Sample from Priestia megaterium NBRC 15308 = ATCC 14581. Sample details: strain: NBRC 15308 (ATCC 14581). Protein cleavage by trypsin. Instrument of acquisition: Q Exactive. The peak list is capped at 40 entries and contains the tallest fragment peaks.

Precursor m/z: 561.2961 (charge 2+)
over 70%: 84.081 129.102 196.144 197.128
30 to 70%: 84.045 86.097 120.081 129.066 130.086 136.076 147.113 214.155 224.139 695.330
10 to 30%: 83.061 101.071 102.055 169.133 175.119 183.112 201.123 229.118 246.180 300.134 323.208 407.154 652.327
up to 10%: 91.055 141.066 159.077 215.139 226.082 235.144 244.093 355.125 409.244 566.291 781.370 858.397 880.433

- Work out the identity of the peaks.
  147.113 y(1), 246.180 y(2), 409.244 y(3), 652.327 y(5), 781.370 y(6), 880.433 y(7), 129.102 y(1)-H2O, 130.086 y(1)-NH3, 224.139 b(2)-H2O, 323.208 b(3)-H2O, 566.291 b(5)-H2O, 695.330 b(6)-H2O, 858.397 b(7)-H2O, 101.071 a(1), 214.155 a(2), 407.154 int(NEY), 84.045 immonium E-H2O, 84.081 immonium K-NH3, 86.097 immonium L/I, 102.055 immonium E, 136.076 immonium Y

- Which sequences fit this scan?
  - QIVENEYVK - very strong, 99%

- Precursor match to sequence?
  +1.1 ppm, based on a calculated m/z of 561.2955.